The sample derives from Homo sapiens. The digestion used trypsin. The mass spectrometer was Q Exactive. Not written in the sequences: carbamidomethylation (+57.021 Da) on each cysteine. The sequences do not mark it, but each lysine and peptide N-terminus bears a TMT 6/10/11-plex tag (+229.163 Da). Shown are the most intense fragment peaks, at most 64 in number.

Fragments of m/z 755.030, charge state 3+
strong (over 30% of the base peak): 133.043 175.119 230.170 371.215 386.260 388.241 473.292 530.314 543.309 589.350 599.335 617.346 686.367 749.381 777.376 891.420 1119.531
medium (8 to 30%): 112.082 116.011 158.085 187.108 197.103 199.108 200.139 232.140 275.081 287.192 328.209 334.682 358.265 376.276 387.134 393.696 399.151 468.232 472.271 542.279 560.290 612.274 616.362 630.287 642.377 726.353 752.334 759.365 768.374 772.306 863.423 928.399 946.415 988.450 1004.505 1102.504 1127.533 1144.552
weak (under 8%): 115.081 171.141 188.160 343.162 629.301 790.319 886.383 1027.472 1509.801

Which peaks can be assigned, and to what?
y1 +R at 175.12, y3 +GR at 388.24, y5 +GD at 560.29, y7++ +PE at 393.70, y8 +C at 946.42, y10 +VV at 1144.55, y11++ +D at 630.29, b1 +G at 287.19, b2 +V at 386.26, b3 +S at 473.29, b4 +G at 530.31, b5 +S at 617.35, b6 +C at 777.38, b7 +N at 891.42, b8 +I at 1004.51, b9 +D at 1119.53, y3-NH3 at 371.22, y5-H2O at 542.28, y7-H2O at 768.37, y8-H2O at 928.40, y9-H2O at 1027.47, y10-NH3 at 1127.53, b5-H2O at 599.34, b6-H2O at 759.37, b9-NH3 at 1102.50, a2 at 358.27, a5 at 589.35, a6 at 749.38, a7 at 863.42, internal-VS at 187.11, internal-CN at 275.08, internal-NID at 343.16, internal-CPE at 387.13, internal-PEGD at 399.15, internal-PEGDGR at 612.27, imm(C(cam)) at 133.04, intact tag at 230.17

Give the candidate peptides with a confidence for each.
1. GVSGSCNIDVVCPEGDGRR (very high)

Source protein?
Protease 1 (P15636, Achromobacter lyticus), residues 206 to 224.

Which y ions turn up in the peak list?
y1, y3, y5, y7, y8, y10 and y11.

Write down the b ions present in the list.
b1, b2, b3, b4, b5, b6, b7, b8 and b9.